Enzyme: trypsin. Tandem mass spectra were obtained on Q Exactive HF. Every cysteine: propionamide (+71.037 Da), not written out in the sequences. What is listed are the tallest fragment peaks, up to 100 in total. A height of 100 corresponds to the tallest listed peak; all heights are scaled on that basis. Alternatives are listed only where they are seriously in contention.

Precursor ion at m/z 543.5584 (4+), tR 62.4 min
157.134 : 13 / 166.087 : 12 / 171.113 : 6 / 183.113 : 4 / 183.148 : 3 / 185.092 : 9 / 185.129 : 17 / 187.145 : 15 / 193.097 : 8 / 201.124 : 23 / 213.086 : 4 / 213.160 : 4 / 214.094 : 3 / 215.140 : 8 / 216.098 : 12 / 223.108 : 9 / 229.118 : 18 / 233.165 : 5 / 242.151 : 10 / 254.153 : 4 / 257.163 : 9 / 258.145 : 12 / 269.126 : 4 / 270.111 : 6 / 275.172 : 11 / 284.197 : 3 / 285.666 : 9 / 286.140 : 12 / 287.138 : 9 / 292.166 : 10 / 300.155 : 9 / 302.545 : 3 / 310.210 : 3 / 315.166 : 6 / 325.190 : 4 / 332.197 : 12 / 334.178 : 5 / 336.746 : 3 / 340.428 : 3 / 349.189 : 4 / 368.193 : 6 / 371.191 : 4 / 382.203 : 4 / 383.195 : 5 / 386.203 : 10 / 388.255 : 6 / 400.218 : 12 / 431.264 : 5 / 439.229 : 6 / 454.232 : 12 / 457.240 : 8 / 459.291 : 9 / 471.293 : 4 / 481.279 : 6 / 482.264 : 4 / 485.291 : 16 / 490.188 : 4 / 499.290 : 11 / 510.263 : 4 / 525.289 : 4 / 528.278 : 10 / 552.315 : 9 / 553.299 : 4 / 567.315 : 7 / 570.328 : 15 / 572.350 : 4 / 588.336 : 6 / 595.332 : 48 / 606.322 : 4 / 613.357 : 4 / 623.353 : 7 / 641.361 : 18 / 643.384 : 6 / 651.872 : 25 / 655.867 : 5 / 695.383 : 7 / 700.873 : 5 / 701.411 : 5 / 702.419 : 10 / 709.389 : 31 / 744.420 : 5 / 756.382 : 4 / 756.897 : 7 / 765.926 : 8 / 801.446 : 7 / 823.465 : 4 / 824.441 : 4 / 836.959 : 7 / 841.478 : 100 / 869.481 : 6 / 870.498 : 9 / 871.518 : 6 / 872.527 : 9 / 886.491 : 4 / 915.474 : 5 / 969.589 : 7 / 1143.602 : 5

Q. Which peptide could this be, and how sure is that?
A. IASQVAALDLGYKPGVEAIQK
Conf.: 0.99

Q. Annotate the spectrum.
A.
- 275.172: y2
- 388.255: y3
- 459.291: y4
- 588.336: y5
- 744.420: y7
- 841.478: y8
- 969.589: y9
- 485.291: y9^2+
- 595.332: y11^2+
- 651.872: y12^2+
- 709.389: y13^2+
- 765.926: y14^2+
- 801.446: y15^2+
- 836.959: y16^2+
- 886.491: y17^2+
- 185.129: b2
- 400.218: b4
- 499.290: b5
- 570.328: b6
- 641.361: b7
- 869.481: b9
- 257.163: y2-H2O
- 258.145: y2-NH3
- 285.666: y5-H2O^2+
- 823.465: y8-H2O
- 824.441: y8-NH3
- 700.873: y13-NH3^2+
- 254.153: b3-H2O
- 382.203: b4-H2O
- 383.195: b4-NH3
- 481.279: b5-H2O
- 482.264: b5-NH3
- 552.315: b6-H2O
- 553.299: b6-NH3
- 623.353: b7-H2O
- 157.134: a2
- 471.293: a5
- 171.113: int VA
- 201.124: int LD-CO
- 216.098: int SQ
- 229.118: int LD
- 242.151: int IQ
- 269.126: int ASQ-H2O
- 286.140: int DLG
- 287.138: int ASQ
- 292.166: int YK
- 300.155: int ALD
- 315.166: int SQV
- 334.178: int LGY
- 349.189: int GYK
- 371.191: int AALD
- 386.203: int ASQV
- 454.232: int PGVEA
- 567.315: int PGVEAI

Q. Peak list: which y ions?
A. y2, y3, y4, y5, y7, y8, y9, y11, y12, y13, y14, y15, y16 and y17.

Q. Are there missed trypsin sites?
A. No missed cleavages.

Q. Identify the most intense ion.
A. m/z 841.478 is due to y8, that is, the last 8 residues (PGVEAIQK), charge 1+.

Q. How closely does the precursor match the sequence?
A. Expected m/z 543.5572; deviation +2.2 ppm.